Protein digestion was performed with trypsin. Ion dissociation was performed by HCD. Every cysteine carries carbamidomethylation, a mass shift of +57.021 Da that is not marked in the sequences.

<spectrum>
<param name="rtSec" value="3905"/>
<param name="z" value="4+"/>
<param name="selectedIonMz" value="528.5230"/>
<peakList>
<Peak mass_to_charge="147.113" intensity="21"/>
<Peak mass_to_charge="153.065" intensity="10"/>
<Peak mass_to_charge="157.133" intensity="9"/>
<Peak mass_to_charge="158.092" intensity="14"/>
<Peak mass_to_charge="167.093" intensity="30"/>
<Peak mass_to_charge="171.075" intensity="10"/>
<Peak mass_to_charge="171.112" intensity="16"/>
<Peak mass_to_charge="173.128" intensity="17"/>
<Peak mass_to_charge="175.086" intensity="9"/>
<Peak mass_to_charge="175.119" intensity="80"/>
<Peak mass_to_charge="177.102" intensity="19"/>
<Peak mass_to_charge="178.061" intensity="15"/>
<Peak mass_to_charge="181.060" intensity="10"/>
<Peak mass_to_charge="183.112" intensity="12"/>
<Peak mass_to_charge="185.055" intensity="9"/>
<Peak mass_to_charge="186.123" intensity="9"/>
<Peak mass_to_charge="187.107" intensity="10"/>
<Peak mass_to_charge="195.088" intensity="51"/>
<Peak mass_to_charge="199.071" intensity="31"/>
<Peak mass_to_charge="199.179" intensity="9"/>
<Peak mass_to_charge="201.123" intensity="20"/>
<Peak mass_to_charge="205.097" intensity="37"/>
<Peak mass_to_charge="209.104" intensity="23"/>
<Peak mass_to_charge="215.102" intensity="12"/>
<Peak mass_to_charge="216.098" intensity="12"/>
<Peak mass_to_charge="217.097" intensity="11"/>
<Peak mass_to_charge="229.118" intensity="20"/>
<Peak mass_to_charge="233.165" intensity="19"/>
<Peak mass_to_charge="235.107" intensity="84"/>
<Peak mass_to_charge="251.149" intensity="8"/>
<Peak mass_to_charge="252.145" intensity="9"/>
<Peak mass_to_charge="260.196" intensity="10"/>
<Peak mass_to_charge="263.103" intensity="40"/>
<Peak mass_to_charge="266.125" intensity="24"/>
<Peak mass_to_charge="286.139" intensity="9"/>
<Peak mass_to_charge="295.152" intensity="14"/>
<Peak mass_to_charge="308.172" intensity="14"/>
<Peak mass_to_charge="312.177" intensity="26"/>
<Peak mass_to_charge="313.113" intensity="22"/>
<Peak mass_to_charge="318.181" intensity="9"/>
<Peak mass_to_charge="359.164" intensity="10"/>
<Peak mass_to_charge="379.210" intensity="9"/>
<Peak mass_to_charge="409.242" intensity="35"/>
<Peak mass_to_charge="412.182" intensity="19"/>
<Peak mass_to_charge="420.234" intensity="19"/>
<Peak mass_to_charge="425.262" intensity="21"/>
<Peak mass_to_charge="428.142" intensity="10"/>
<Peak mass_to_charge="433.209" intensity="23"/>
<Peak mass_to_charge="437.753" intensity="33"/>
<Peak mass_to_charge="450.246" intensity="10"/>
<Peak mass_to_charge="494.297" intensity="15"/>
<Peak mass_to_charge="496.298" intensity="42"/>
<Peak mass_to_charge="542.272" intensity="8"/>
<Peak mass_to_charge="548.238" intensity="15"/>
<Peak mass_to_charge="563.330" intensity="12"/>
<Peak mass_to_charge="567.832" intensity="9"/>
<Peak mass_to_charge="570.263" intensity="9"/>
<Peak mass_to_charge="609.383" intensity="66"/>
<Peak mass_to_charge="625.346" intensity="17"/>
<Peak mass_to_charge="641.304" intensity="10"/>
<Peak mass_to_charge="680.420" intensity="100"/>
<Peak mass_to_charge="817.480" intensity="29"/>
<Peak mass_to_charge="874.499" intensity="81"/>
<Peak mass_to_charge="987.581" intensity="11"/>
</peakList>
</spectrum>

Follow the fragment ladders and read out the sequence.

The uncharged mass of the precursor at m/z 528.5230 (4+) is 2110.063 Da.

y fragments, read from the C-terminus, starting with one water and one proton (19.018):
y1 175.119: +156.101 = R
y2 312.177: +137.058 = H
y3 425.262: +113.085 = L/I
y4 496.298: +71.036 = A
y5 609.383: +113.085 = L/I
y6 680.420: +71.037 = A
y7 817.480: +137.060 = H
y8 874.499: +57.019 = G
y9 987.581: +113.082 = L/I
Mass difference, last y ion to MH+: 1123.49 = a gap (residues unknown)

b series, read from the N-terminus, beginning at a proton (1.007):
b2 205.097: +204.090 = a gap that fits F + G (order open)
b3 318.181: +113.084 = L/I
b4 433.209: +115.028 = D
b5 548.238: +115.029 = D

Joining the ladders at b 548.238 and y 987.581: 576.26 = a gap (residues unknown)

Together the steps give [204.090]LDD[576.26]LGHALALHR, with each open stretch written as its mass. Mass does not tell L from I, so L stands for either.

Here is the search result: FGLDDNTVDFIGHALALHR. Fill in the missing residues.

204.090 = FG (calculated 204.090)
576.26 = NTVDF (calculated 576.254)
Its calculated mass is 2110.060 Da, and the precursor gives 2110.063.

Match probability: 99%
Peak labels:
- y1-NH3, 158.09
- internal GH-CO, 167.09
- internal GL, 171.11
- internal TV-CO, 173.13
- y1, 175.12
- a2, 177.10
- internal TV-H2O, 183.11
- internal VD-CO, 187.11
- internal GH, 195.09
- internal TV, 201.12
- b2, 205.10
- internal HA, 209.10
- internal VD, 215.10
- internal NT, 216.10
- internal LD, 229.12
- internal DF-CO, 235.11
- internal LH, 251.15
- internal DF, 263.10
- internal GHA, 266.13
- internal GLD, 286.14
- y2-NH3, 295.15
- internal IGH, 308.17
- y2, 312.18
- b3, 318.18
- internal IGHA, 379.21
- y7^2+, 409.24
- y3, 425.26
- b4, 433.21
- y8^2+, 437.75
- y9^2+, 494.30
- y4, 496.30
- b5, 548.24
- y10^2+, 567.83
- y5, 609.38
- y11^2+, 625.35
- y6, 680.42
- y7, 817.48
- y8, 874.50
- y9, 987.58